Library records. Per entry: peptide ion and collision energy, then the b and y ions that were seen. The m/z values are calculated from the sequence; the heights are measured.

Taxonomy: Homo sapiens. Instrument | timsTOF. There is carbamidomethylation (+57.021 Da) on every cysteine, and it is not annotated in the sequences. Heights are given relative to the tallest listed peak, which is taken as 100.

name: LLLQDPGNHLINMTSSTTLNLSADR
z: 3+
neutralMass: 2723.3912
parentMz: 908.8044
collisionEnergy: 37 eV
mz_array: [361.183, 468.318, 494.764, 495.764, 561.299, 583.345, 675.342, 755.862, 788.426, 851.462, 889.474, 918.470, 988.521, 990.521, 1071.534, 1077.553, 1101.605, 1129.047, 1139.099]
intensity_array: [60, 100, 74, 83, 76, 76, 82, 44, 51, 61, 74, 20, 22, 83, 69, 29, 74, 51, 41]
annotation: ["y3", "b4", "b9++", "y9++", "y5", "b5", "y6", "y14++", "y7", "b8", "y8", "b17++", "b9", "y9", "y20++", "y10", "b10", "y21++", "b21++"]

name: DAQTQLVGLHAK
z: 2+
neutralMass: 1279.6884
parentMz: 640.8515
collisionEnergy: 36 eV
mz_array: [187.071, 315.130, 355.209, 416.178, 468.293, 525.314, 544.236, 624.383, 657.320, 737.467, 756.389, 813.410, 865.525, 966.573, 1063.553, 1094.632, 1134.590]
intensity_array: [80, 49, 32, 40, 100, 81, 18, 88, 37, 85, 90, 33, 25, 55, 46, 7, 25]
annotation: ["b2", "b3", "y3", "b4", "y4", "y5", "b5", "y6", "b6", "y7", "b7", "b8", "y8", "y9", "b10", "y10", "b11"]

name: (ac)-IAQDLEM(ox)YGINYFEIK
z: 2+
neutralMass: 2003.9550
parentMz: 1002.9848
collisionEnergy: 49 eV
mz_array: [389.239, 536.308, 699.371, 813.414, 926.498, 983.520]
intensity_array: [67, 60, 100, 59, 38, 61]
annotation: ["y3", "y4", "y5", "y6", "y7", "y8"]

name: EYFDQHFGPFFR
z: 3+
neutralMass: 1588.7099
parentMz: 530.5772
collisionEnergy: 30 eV
mz_array: [566.309, 575.775, 623.330, 770.398, 907.457]
intensity_array: [92, 97, 100, 62, 45]
annotation: ["y4", "y9++", "y5", "y6", "y7"]